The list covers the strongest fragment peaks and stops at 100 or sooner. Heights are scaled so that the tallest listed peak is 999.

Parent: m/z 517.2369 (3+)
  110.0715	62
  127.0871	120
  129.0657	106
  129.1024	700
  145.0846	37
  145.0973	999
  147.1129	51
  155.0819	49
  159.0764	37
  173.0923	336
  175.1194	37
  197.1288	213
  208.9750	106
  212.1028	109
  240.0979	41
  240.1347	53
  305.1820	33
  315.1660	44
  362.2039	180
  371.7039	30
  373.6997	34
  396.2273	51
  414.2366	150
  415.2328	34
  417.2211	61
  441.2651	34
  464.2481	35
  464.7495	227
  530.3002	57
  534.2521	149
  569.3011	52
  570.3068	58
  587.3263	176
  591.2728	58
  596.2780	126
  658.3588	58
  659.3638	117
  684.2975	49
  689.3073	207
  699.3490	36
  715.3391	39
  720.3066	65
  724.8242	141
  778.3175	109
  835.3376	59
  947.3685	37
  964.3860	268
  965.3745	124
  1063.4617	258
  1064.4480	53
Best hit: TAGEKVEDEGD(+57.02)GGTK (low); else TAGEKVEDE(+57.02)GDGGTK (very low)
Same sequence; the site is what is uncertain.
Fragment matches for the first candidate:
m/z 147.1129: y1
m/z 305.1820: y3
m/z 362.2039: y4
m/z 534.2521: y5
m/z 591.2728: y6
m/z 835.3376: y8
m/z 964.3860: y9
m/z 1063.4617: y10
m/z 596.2780: y11(2+)
m/z 689.3073: y13(2+)
m/z 724.8242: y14(2+)
m/z 173.0923: b2
m/z 129.1024: y1-18
m/z 155.0819: b2-18
m/z 212.1028: b3-18
m/z 145.0973: a2
m/z 129.0657: int(AG)
m/z 159.0764: int(GT)
m/z 315.1660: int(GEK)
m/z 414.2366: int(GEKV)

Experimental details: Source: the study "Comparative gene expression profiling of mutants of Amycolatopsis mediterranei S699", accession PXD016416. In terms of species, the sample is from Amycolatopsis mediterranei S699. Recorded for this sample: material: cells. Protease for the digest: trypsin. MS/MS acquired on Q Exactive.